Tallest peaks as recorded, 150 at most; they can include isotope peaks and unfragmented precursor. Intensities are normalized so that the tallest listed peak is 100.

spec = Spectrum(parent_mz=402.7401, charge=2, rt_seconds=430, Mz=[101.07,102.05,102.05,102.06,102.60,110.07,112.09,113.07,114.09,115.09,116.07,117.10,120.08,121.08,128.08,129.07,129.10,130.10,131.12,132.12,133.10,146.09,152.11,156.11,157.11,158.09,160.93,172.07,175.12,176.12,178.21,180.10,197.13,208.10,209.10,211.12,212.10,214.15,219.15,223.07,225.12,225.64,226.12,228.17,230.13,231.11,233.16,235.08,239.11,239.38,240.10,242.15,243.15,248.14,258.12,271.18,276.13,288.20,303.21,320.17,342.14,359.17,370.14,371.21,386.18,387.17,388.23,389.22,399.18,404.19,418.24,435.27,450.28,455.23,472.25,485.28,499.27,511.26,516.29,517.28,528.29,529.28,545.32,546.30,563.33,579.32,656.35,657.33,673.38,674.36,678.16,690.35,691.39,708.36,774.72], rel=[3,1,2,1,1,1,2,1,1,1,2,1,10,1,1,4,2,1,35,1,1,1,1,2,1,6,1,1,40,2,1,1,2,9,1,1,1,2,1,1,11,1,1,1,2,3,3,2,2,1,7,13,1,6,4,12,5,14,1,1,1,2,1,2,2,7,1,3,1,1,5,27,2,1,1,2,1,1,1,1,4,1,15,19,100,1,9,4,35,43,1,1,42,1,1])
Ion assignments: imm(Q) at 101.07; imm(R-NH3) at 112.09; imm(F) at 120.08; imm(F) 13C at 121.08; internal GA at 129.07; y1-H2O at 157.11; y1-NH3 at 158.09; y1 at 175.12; y1 13C at 176.12; a3 at 214.15; b3 at 242.15; b3 13C at 243.15; internal QF-CO at 248.14; y2-NH3 at 271.18; internal QF at 276.13; y2 at 288.20; internal QFL at 389.22; internal GAQF at 404.19; y3-NH3 at 418.24; y3 at 435.27; b5-H2O at 499.27; b5 at 517.28; y4-H2O at 545.32; y4-NH3 at 546.30; y4 at 563.33; y6-NH3 at 674.36; y6 at 691.39
Sequence: LGAQFLR - near certain
Modified residues: none
Chemical formula: C37H61N11O9
Intensity explained: 67%
Cleavages seen: 5 of 6
Neutral mass: 803.466 Da
Residues the ladder does not order: G2-A3

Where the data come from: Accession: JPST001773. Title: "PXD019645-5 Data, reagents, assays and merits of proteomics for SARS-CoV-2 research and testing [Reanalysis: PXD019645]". Digest: trypsin. Spectra were acquired on Orbitrap Fusion Lumos.